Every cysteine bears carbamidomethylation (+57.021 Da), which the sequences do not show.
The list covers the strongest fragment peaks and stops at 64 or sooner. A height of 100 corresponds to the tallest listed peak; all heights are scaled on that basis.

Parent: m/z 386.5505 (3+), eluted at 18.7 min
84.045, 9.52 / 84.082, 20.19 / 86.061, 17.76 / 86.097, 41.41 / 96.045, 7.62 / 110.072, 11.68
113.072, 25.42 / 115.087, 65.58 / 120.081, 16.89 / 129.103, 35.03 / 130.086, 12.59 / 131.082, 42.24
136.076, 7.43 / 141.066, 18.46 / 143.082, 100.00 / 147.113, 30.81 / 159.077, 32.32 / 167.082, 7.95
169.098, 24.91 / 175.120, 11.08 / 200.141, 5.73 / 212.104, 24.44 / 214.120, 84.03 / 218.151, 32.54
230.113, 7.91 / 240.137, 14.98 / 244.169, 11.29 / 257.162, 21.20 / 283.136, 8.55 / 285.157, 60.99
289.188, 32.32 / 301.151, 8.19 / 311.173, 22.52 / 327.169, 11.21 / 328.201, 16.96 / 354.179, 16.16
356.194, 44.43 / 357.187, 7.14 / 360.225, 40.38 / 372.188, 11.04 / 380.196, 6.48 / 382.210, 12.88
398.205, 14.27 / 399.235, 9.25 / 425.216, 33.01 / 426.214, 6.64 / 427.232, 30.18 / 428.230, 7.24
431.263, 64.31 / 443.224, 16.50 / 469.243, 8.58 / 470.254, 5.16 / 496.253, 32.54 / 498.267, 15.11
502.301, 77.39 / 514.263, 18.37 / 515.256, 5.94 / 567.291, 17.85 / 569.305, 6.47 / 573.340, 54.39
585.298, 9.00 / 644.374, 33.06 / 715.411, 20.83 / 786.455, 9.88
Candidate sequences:
  AQTAPTKTSPR (85%)
  another sequence or form (15%)
PTMs: none | Formula: C48H84N16O17 | Monoisotopic mass: 1156.6200 Da | Precursor mass error: +8.3 ppm | Backbone bonds with an ion: 4 of 10 | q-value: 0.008 | Protein's organism: Homo sapiens | Order not shown by the fragments: A1-T3, T6-P10
Matched peaks:
175.12,y1
786.46,y7
301.15,b3
372.19,b4
469.24,b5
443.22,y4-NH3
283.14,b3-H2O
354.18,b4-H2O
84.05,imm Q-NH3
84.08,imm K-NH3

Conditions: The biological material was derived from Homo sapiens. Sample details: material: kidney biopsy, formalin-fixed paraffin-embedded; clinical group: focal segmental glomerulosclerosis (children). Enzyme used for proteolysis: trypsin. Tandem mass spectra were obtained on Q Exactive HF by means of HCD fragmentation.